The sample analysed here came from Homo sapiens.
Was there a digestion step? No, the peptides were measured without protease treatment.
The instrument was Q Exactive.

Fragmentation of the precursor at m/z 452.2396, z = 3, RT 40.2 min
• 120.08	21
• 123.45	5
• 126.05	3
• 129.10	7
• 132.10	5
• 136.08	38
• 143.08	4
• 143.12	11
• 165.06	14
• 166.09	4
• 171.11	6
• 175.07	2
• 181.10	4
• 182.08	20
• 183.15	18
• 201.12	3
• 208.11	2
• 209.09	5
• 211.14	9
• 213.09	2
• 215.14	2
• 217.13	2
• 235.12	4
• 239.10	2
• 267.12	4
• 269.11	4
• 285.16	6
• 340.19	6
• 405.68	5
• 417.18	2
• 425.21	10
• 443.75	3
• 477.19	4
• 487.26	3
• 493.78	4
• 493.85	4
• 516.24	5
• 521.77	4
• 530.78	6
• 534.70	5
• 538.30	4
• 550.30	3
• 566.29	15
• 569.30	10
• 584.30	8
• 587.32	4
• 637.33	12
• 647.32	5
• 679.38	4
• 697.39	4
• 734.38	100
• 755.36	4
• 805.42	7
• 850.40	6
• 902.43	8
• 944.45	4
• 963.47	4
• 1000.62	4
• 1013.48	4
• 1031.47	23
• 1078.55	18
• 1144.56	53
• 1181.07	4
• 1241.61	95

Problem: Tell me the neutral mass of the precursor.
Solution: Subtract 1.00728 from the m/z and multiply the result by 3: 1353.697 Da.

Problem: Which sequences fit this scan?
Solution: LPLEFRKDSSY
Confidence in the match: 99%

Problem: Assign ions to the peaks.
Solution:
m/z 1241.61: y10
m/z 1144.56: y9
m/z 136.08: imm. Y
m/z 1031.47: y8
m/z 120.08: imm. F
m/z 182.08: y1
m/z 183.15: a2
m/z 211.14: b2
m/z 902.43: y7
m/z 340.19: int PLE
m/z 516.24: y8^2
m/z 1013.48: y8-18
m/z 755.36: y6
m/z 269.11: y2
m/z 587.32: b10^2
m/z 487.26: int RKDS
m/z 175.07: int SS